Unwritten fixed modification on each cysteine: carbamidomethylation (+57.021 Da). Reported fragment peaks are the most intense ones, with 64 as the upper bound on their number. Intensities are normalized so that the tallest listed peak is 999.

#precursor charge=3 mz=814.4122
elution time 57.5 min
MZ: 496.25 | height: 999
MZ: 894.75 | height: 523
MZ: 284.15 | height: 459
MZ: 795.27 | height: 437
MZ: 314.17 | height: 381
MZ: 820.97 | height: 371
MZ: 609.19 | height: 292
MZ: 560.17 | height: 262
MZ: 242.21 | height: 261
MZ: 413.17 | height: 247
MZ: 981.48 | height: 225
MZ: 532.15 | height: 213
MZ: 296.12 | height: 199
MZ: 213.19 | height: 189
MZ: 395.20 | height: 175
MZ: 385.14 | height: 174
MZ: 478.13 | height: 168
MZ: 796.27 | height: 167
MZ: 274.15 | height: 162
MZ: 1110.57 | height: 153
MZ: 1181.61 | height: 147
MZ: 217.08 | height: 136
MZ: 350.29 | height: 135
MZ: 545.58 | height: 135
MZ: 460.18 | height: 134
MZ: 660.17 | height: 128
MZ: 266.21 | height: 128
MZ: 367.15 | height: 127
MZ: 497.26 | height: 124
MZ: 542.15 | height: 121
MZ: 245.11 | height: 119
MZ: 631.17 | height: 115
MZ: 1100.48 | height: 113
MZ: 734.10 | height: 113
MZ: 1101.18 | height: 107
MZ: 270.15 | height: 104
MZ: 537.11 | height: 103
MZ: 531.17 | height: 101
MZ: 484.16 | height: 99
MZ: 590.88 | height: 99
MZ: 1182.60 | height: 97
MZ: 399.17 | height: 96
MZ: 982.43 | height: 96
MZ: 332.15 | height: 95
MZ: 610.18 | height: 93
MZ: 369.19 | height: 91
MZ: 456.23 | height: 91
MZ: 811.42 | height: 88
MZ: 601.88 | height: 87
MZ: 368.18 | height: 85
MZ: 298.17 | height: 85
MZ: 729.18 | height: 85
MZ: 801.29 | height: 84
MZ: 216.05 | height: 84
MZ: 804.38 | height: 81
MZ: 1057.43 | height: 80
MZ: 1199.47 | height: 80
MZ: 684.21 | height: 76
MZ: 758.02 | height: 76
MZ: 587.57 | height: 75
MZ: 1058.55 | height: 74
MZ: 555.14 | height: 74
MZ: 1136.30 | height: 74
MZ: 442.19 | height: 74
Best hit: VAAPDTVFPFSQAESVWLPN(+0.98)HK 0.99
Calculated monoisotopic mass: 2440.2063 Da
Precursor neutral mass: 2440.215 Da
Residues the ladder does not order: V1-A2, P4-T6, P9-Q12, S15-V16, H21-K22
Peak annotations:
mz,ion
284.15,y2
399.17,y3
496.25,y4
609.19,y5
795.27,y6
981.48,y8
1110.57,y9
1181.61,y10
820.97,y14^2
894.75,y15^2
1100.48,y19^2
1136.30,y20^2
758.02,y20^3
242.21,b3
555.14,b6
801.29,b8
266.21,y2-18
497.26,y4 13C
610.18,y5 13C
796.27,y6 13C
982.43,y8 13C
1182.60,y10 13C

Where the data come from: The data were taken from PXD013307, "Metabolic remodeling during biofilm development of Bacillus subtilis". In terms of species, the sample is from Bacillus subtilis subsp. subtilis NCIB 3610 = ATCC 6051 = DSM 10. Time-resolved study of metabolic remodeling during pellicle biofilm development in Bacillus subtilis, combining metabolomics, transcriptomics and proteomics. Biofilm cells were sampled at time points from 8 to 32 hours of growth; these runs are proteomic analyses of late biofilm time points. Sample details: strain: NCIB 3610; material: pellicle biofilm cells; time: 28 h. Protein digestion was performed with trypsin. Dissociation method: HCD. The fragment scans are low resolution (about ±0.5 m/z).